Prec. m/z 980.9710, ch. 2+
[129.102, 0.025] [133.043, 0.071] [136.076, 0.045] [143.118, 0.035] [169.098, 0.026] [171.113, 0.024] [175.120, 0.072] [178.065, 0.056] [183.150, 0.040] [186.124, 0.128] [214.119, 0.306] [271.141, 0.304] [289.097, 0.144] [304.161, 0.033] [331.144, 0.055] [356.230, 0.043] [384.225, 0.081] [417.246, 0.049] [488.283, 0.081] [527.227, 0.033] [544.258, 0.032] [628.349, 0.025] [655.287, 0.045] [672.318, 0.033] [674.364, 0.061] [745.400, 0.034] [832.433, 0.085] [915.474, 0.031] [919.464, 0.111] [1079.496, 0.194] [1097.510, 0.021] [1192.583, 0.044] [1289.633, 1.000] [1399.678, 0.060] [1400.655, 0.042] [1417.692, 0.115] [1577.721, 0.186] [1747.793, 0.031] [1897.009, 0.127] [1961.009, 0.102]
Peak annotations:
1289.633 → y11
214.119 → b2
271.141 → b3
1079.496 → y9
1577.721 → y13
289.097 → internal C[Carbamidomethyl]Q
186.124 → a2
1417.692 → y12
919.464 → y8
832.433 → y7
384.225 → b4
488.283 → y4
175.120 → y1
133.043 → immonium C(cam)
674.364 → y5
1399.678 → y12-H2O
331.144 → internal GIC[Carbamidomethyl]
417.246 → y3
655.287 → b6-NH3
1192.583 → y10
356.230 → a4
1400.655 → y12-NH3
143.118 → internal GI-CO
745.400 → y6
527.227 → b5-NH3
304.161 → y2
672.318 → b6
544.258 → b5
171.113 → internal GI
Proposed peptide: NVGIC[Carbamidomethyl]QPIC[Carbamidomethyl]SSAWALER
Assignment confidence: 99%
Runners-up: -
Modified residues: carbamidomethylation on C5 and carbamidomethylation on C9
Intensity explained: 87%
Cleavages seen: 15 of 16
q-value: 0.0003
Source protein: NAD+ synthase, putative (Tb11.01.6500, Q381U8)
Residues: 80-96
Neutral mass: 1959.927 Da
Order taken from the database: N1-V2

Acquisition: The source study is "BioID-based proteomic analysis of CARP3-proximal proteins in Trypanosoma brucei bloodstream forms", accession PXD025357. Source species: Trypanosoma brucei. Recorded for this sample: material: cells; time: bloodstream form. Peptides were generated by digestion with trypsin. Acquired on Q Exactive. Where isotope peaks gave a fragment's charge, it was converted to its singly charged m/z.